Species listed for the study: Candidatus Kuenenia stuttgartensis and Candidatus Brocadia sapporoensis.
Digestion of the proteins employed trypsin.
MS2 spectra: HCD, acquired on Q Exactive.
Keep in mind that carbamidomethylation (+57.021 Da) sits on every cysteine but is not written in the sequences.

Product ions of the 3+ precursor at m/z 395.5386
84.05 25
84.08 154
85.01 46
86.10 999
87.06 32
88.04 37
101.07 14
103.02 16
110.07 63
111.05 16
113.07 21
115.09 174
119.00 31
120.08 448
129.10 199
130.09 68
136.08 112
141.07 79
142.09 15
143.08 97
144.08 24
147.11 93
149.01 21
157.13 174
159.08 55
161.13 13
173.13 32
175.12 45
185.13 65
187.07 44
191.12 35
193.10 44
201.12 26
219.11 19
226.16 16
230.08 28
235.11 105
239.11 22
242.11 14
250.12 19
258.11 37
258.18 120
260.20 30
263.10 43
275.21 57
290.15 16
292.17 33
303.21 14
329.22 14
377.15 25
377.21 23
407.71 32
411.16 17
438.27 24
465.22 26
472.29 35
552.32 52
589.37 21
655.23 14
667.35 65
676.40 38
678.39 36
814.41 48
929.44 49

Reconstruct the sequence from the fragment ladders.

The precursor is at m/z 395.5386, its charge is 3+, and its neutral mass is 1183.594 Da.

y ions, from the C-terminus, starting at water plus a proton (19.018):
y1 147.11: +128.09 = K
y2 275.21: +128.10 = K
y3 438.27: +163.06 = Y
y4 552.32: +114.05 = N
y5 667.35: +115.03 = D
y6 814.41: +147.06 = F
y7 929.44: +115.03 = D
Mass difference, last y ion to MH+: 255.16 = possibly R + V (order not shown)

Result: [255.16]DFDNYKK, incomplete where a mass is shown.

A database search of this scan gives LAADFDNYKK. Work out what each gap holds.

255.16 = LAA (calculated 255.158)
The whole peptide comes to 1183.587 Da, against 1183.594 measured.

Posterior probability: 99%
Annotated peaks:
- immonium K-17, 84.08
- immonium L/I, 86.10
- immonium N, 87.06
- immonium D, 88.04
- int AA-28, 115.09
- immonium F, 120.08
- y1-18, 129.10
- y1-17, 130.09
- immonium Y, 136.08
- int AA, 143.08
- y1, 147.11
- a2, 157.13
- int AD-28, 159.08
- b2, 185.13
- int AD, 187.07
- int DN, 230.08
- int DF-28, 235.11
- int AAD, 258.11
- y2-17, 258.18
- int DF, 263.10
- y2, 275.21
- int YK, 292.17
- int FDN, 377.15
- y6^2+, 407.71
- y3, 438.27
- y7^2+, 465.22
- y4, 552.32
- y5, 667.35
- y6, 814.41
- y7, 929.44